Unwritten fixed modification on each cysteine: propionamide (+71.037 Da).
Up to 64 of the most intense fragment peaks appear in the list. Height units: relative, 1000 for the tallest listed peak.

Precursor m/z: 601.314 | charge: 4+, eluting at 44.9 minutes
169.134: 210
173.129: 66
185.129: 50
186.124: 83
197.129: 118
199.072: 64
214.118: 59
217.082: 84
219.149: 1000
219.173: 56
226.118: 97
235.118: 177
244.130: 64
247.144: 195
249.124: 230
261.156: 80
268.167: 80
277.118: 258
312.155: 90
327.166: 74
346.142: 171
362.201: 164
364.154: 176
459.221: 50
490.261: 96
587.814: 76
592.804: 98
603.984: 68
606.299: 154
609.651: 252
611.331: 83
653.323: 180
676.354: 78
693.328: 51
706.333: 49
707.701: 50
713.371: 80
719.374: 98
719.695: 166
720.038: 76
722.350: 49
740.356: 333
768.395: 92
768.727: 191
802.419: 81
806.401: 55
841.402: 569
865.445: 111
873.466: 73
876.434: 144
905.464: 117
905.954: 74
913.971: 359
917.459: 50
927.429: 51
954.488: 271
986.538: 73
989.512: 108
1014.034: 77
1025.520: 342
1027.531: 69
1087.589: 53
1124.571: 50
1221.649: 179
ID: VFESLPHENKPVALTSYQTNK
Confidence: 0.99
Not ruled out: none close
Modified residues: none; Formula: C108H168N28O34; Theoretical neutral mass: 2401.2278 Da; Intensity explained: 73%; Cleavages seen: 14 of 20; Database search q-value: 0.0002; Precursor neutral mass: 2401.227 Da
Peak identities: 169.134 -> int. PV-CO, 185.129 -> int. AL, 197.129 -> int. PV, 199.072 -> int. ES-H2O, 217.082 -> int. ES, 219.149 -> a2, 235.118 -> int. PH, 244.130 -> y2-NH3, 247.144 -> b2, 249.124 -> int. FE-CO, 261.156 -> y2, 268.167 -> int. PVA, 277.118 -> int. FE, 327.166 -> y5(2+), 362.201 -> y3, 490.261 -> y4, 606.299 -> int. PHENK, 609.651 -> y16(3+), 611.331 -> y11(2+), 653.323 -> y5, 676.354 -> y18(3+), 719.374 -> y19(3+), 722.350 -> y6-H2O, 740.356 -> y6, 768.395 -> y20(3+), 768.727 -> y20(3+) isotope, 841.402 -> y7, 865.445 -> y15(2+), 905.464 -> y16-NH3(2+), 913.971 -> y16(2+), 954.488 -> y8, 1014.034 -> y18(2+), 1025.520 -> y9, 1221.649 -> y11

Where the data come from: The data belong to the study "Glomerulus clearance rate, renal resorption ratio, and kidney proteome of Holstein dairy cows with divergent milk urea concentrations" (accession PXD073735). The sample originates from Bos taurus. Conditions of this sample: strain: German Holstein; material: kidney cortex and medulla; medium: total mixed ration, 15% crude protein. Protease: trypsin. Acquired on Q Exactive HF.